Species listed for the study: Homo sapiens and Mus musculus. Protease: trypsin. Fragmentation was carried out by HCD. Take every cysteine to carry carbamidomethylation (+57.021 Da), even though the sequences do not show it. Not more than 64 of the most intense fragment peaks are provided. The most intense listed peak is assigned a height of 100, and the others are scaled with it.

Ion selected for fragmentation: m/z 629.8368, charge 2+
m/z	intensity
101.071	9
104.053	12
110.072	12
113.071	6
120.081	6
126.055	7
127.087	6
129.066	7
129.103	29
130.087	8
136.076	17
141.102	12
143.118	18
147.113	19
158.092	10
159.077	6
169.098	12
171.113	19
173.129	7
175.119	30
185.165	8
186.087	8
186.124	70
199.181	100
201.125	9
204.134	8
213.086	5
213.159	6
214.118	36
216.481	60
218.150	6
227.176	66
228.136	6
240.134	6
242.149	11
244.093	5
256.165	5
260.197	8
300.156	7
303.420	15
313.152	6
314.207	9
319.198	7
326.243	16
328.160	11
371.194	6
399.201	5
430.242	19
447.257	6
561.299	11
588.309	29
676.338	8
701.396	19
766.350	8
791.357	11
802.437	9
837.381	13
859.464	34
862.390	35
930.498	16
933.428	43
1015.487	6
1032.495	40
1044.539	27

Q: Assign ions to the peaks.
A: {"147.113": "y1 +K", "218.150": "y2 +A", "319.198": "y3 +T", "447.257": "y4 +Q", "561.299": "y5 +N", "791.357": "y7 +DD", "862.390": "y8 +A", "933.428": "y9 +A", "1032.495": "y10 +V", "227.176": "b2 +LI", "326.243": "b3 +V", "129.103": "y1-18", "130.087": "y1-17", "201.125": "y2-17", "199.181": "a2", "242.149": "VAA internal", "101.071": "imm Q"}

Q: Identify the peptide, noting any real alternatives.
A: LIVAADDNQTAK
Confidence: confident

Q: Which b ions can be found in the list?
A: b2 and b3.

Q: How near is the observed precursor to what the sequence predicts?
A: m/z (calc) = 629.8355; error = +2.0 ppm.

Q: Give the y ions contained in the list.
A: y1, y2, y3, y4, y5, y7, y8, y9 and y10.

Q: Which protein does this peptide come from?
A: Sucrase-isomaltase, intestinal (Sis, F8VQM5, Mus musculus), residues 1701 to 1712.